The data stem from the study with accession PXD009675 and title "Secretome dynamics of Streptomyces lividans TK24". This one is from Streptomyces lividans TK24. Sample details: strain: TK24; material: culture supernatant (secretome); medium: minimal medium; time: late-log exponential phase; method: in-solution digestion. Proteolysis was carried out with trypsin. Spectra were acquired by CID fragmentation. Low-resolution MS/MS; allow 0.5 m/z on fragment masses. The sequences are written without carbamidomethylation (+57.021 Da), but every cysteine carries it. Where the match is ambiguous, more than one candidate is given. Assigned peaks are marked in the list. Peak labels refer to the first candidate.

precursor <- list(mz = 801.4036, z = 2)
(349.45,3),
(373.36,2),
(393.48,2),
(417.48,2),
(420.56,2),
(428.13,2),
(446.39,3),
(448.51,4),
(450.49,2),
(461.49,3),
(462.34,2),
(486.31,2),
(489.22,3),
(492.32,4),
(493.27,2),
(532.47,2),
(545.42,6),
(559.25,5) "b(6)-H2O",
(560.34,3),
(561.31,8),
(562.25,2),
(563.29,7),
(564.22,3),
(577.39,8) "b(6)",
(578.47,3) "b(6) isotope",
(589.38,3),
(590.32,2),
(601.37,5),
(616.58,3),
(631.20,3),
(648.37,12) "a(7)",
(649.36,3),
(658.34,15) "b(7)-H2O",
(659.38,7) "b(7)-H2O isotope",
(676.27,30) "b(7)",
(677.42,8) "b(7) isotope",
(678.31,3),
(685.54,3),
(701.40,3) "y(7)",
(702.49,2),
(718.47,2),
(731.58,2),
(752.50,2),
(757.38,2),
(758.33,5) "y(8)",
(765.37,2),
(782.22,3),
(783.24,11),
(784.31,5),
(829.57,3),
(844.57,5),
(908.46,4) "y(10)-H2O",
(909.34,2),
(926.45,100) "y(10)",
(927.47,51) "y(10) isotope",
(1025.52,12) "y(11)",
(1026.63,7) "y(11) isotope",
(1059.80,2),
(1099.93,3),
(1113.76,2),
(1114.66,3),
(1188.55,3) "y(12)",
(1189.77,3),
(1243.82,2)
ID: ALDGGYVPAGPSGSPTR, probability 90%
Molecular formula: C69H108N20O24 | Calculated monoisotopic mass: 1600.7845 Da | Matched intensity: 64% | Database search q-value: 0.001 | From protein: Aerobic cobaltochelatase subunit CobN (cobN, A0ABM5R7U8) | Taxon: Streptomyces lividans | Stretches of unproven order: A1-G5, P8-A9, P11-R17